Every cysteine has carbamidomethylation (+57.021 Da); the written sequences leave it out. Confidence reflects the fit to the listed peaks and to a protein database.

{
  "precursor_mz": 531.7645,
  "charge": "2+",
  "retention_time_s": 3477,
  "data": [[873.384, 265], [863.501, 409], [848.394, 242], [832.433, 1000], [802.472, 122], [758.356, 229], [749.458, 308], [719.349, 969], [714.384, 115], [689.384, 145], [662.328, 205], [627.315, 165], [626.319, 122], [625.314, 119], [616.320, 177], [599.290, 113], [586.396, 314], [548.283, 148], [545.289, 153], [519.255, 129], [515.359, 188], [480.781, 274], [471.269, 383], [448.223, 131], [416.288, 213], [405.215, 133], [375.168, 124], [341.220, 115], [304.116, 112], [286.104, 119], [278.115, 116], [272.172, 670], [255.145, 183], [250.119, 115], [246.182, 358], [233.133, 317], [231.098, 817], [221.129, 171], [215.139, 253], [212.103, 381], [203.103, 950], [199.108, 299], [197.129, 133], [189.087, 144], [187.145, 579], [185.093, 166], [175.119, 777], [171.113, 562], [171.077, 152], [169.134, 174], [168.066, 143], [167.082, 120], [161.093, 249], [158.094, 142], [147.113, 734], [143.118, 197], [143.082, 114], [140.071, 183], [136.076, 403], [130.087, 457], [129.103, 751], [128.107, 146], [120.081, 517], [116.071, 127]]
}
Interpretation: TELGNFEPR [confident, 99%]
Modified residues: none
Monoisotopic mass: 1061.5142 Da
Matched intensity: 33%
Bond coverage: 5 of 8
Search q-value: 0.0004
Source protein: Polypeptide N-acetylgalactosaminyltransferase (A0A8R2ASH0)
Position in protein: 64-72
Taxon: Bombyx mori
Order not fixed by the main ion series: T1-E2, G4-N5, F6-E7
Identified fragments:
- 175.119: y1
- 272.172: y2
- 548.283: y4
- 719.349: y6
- 832.433: y7
- 231.098: b2
- 158.094: y1-NH3
- 255.145: y2-NH3
- 203.103: a2
- 120.081: Imm-F
Probable second peptide in the scan: TPNYAVAVVK, charge 2, m/z 531.30; its peaks: y1 147.113, b2 199.108, y2 246.182, y4 416.288, y5 515.359, y6 586.396, y7 749.458, y8 863.501

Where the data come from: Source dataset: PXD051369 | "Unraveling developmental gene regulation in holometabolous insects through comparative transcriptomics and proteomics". The material is from Bombyx mori. Conditions of this sample: material: whole animal; time: pupa, day 3 post-pupation; stage: pupa. The digesting enzyme was trypsin. Tandem mass spectra were obtained on Orbitrap Exploris 480 by means of HCD fragmentation.